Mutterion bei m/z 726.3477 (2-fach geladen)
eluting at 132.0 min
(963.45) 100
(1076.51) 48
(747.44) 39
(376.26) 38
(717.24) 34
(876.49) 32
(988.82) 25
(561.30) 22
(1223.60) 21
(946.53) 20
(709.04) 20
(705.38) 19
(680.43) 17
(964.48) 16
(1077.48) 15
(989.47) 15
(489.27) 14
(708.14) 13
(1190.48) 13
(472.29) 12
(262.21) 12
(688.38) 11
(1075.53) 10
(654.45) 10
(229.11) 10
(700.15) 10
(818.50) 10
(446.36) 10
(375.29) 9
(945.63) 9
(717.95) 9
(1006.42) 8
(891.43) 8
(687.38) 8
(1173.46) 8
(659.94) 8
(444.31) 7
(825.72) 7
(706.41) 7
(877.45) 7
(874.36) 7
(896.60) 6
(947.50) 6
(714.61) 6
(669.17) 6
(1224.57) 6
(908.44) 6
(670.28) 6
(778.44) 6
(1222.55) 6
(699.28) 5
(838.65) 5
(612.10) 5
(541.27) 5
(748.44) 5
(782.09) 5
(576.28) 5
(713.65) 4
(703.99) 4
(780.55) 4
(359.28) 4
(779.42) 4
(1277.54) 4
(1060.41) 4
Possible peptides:
1) [Carbamidomethyl]-GNFLSEWDALSR: 85%
2) none of these: 15%
Monoisotopic mass: 1450.6841 Da
Share of listed intensity explained: 70%
Cleavages seen: 10 of 11
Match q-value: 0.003
Organism: Magallana gigas
Labelled peaks: y2+ +SR at 262.21 | y3+ +L at 375.29 | y4+ +A at 446.36 | y5+ +D at 561.30 | y6+ +W at 747.44 | y7+ +E at 876.49 | y8+ +S at 963.45 | y9+ +L at 1076.51 | y10+ +F at 1223.60 | b2+ +[Carbamidomethyl]-GN at 229.11 | b3+ +F at 376.26 | b4+ +L at 489.27 | b5+ +S at 576.28 | b6+ +E at 705.38 | b7+ +W at 891.43 | b8+ +D at 1006.42 | b10+ +AL at 1190.48 | b11+ +S at 1277.54 | y8-NH3+ at 946.53 | b3-NH3+ at 359.28 | b4-NH3+ at 472.29 | b6-H2O+ at 687.38 | b6-NH3+ at 688.38 | b7-NH3+ at 874.36 | b8-NH3+ at 989.47 | b9-NH3+ at 1060.41 | b10-NH3+ at 1173.46 | prec-H2O++ at 717.24 | b6+ isotope at 706.41 | y6+ isotope at 748.44 | y7+ isotope at 877.45 | y8-NH3+ isotope at 947.50 | y8+ isotope at 964.48 | y10+ isotope at 1224.57

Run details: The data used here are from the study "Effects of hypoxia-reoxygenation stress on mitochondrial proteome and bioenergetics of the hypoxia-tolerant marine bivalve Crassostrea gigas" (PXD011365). Sample species: Magallana gigas. Sample conditions: material: gill mitochondria; extract: phosphoprotein-enriched mitochondrial proteins. The protein sample was treated with trypsin for digestion. The data were collected using CID fragmentation. Fragment m/z values are accurate only to about 0.5.